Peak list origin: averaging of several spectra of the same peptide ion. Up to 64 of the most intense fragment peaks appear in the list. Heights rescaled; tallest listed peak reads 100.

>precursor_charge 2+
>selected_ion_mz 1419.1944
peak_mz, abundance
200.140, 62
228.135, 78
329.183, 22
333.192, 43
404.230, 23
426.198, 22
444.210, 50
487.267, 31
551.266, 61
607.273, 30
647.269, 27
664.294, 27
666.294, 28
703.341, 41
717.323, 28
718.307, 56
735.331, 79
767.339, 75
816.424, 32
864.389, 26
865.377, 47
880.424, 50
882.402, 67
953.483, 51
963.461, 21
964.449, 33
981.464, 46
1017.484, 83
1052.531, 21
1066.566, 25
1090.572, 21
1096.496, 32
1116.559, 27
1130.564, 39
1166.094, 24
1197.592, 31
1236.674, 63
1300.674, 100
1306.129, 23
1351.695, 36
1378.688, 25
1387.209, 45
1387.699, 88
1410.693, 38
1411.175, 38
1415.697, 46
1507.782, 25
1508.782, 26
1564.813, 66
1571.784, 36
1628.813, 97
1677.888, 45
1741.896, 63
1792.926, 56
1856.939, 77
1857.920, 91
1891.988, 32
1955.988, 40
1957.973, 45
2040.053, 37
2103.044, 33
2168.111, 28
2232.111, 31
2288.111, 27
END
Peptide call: NLTDYGAFVDLGGVDGLLHITDM(+15.99)AWK
Conf.: confident
Modified residues: oxidation on M23; Calculated monoisotopic mass: 2836.3742 Da; Intensity explained: 91%; Cleavages seen: 21 of 25; Protein match: Small ribosomal subunit protein bS1 (rpsA, P0AG67); Protein positions: 201-226; Order not fixed by the main ion series: N1-L2, G13-V14, G16-L17, W25-K26
Annotated peaks:
a2 200.140
b2 228.135
b3 329.183
y2 333.192
y3 404.230
b4-18 426.198
b4 444.210
y4-64 487.267
y4 551.266
b5 607.273
b6-17 647.269
b6 664.294
y5 666.294
y6-64 703.341
b7-18 717.323
b7-17 718.307
b7 735.331
y6 767.339
y7-64 816.424
b8-18 864.389
b8-17 865.377
y7 880.424
b8 882.402
a9 953.483
b9-18 963.461
b9-17 964.449
b9 981.464
y8 1017.484
y9-64 1066.566
b10 1096.496
y9 1130.564
y22(2+) 1197.592
y11-64 1236.674
y11 1300.674
y12-64 1351.695
parent-64(2+) 1387.209
parent-64(2+) isotope 1387.699
parent-17(2+) 1410.693
parent-17(2+) isotope 1411.175
y12 1415.697
y14-64 1507.782
y14-64 isotope 1508.782
y15-64 1564.813
y14 1571.784
y15 1628.813
y16-64 1677.888
y16 1741.896
y17-64 1792.926
y17 1856.939
y17 isotope 1857.920
y18-64 1891.988
y18 1955.988
b19 1957.973
y19 2103.044

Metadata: The biological source of the sample is Escherichia coli. The spectra were recorded with HCD fragmentation.